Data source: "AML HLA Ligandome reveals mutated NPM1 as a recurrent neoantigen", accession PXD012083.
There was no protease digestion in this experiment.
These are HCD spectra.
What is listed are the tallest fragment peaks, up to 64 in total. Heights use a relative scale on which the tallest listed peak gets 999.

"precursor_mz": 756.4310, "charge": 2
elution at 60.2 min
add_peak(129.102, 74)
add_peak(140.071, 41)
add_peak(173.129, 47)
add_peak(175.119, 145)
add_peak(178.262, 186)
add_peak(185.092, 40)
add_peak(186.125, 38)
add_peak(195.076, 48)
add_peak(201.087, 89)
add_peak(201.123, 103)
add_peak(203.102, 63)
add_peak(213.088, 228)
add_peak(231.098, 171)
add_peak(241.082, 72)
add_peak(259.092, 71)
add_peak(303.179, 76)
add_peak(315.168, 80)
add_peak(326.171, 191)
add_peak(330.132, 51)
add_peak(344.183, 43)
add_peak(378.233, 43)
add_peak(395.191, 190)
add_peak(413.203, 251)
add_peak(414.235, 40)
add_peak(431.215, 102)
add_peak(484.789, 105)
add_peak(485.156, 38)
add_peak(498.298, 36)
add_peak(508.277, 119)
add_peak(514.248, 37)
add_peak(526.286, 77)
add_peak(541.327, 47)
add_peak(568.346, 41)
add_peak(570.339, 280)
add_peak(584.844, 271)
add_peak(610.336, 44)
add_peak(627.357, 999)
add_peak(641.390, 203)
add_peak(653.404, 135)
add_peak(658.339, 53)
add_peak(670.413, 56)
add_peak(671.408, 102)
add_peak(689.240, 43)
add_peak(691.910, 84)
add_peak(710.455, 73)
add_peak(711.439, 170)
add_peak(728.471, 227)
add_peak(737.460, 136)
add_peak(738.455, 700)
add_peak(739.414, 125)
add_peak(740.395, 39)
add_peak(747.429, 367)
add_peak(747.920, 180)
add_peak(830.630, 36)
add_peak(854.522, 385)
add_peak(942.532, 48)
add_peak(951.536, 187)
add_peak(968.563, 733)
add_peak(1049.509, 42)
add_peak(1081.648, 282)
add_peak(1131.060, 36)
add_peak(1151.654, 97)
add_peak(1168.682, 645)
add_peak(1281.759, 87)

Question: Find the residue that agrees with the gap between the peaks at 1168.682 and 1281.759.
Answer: It works out to 113.077, which fits leucine or isoleucine (L/I) (residue mass 113.084).

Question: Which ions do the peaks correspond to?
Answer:
y1 +R: 175.12
y2 +Q: 303.18
y5 +PGL: 570.34
y6 +G: 627.36
y7++ +K: 378.23
y8 +V: 854.52
y9 +N: 968.56
y9++: 484.79
y10 +L: 1081.65
y10++: 541.33
y11 +S: 1168.68
y11++: 584.84
y12 +I: 1281.76
y12++: 641.39
y13++ +T: 691.91
b2 +ET: 231.10
b3 +I: 344.18
b4 +S: 431.22
b6 +LN: 658.34
b9 +VKG: 942.53
y6-NH3: 610.34
y9-NH3: 951.54
y11-NH3: 1151.65
b2-H2O: 213.09
b3-H2O: 326.17
b4-H2O: 413.20
b5-H2O: 526.29
a2: 203.10
prec-H2O++: 747.43
prec-NH3++: 747.92
internal IS-CO: 173.13
internal KG: 186.13
internal IS: 201.12
internal SLN: 315.17
internal SLNV: 414.24

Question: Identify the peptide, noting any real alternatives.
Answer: ETISLNVKGPGLQR [99%]

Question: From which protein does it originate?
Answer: Dynamin-like GTPase OPA1, mitochondrial (OPA1, O60313), residues 380 to 393.

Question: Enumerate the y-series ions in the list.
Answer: y1, y2, y5, y6, y7, y8, y9, y10, y11, y12 and y13.